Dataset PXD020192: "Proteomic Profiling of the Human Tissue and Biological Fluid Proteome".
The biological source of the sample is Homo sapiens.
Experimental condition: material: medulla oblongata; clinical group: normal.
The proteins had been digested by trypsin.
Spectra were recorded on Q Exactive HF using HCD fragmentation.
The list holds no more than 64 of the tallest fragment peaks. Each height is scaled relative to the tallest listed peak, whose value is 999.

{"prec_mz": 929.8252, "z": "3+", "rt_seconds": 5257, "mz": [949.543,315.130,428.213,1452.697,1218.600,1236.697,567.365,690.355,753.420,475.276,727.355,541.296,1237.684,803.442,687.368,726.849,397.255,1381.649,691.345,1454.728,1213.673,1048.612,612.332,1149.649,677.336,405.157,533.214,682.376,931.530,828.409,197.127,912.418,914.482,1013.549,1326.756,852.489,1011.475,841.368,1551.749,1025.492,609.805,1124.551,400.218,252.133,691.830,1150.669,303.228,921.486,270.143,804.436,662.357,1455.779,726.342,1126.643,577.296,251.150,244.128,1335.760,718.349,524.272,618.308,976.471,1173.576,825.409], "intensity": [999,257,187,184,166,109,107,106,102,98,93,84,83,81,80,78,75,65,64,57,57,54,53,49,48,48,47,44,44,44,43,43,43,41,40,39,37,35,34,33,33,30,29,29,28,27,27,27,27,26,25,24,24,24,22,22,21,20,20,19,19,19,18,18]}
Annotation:
y3 +HLK 397.26
y5 +GL 567.37
y6 +D 682.38
y7 +A 753.42
y8 +V 852.49
y9 +P 949.54
y9++ 475.28
y10 +V 1048.61
y11 +T 1149.65
y12 +S 1236.70
y13 +V 1335.76
b3 +(+57.02)-GAE 315.13
b4 +I 428.21
b5 +L 541.30
b6 +A 612.33
b7 +D 727.36
b8 +T 828.41
b11 +FKD 1218.60
b11++ 609.81
b12 +Y 1381.65
b12++ 691.35
b13 +A 1452.70
b13++ 726.85
b14 +V 1551.75
y9-H2O 931.53
b13-NH3++ 718.35
a4 400.22
VP internal 197.13
KD internal 244.13
LH internal 251.15
Proposed peptides:
* (+57.02)-GAEILADTFKDYAVSTVPVADGLHLK, 0.70
Precursor neutral mass: 2786.454 Da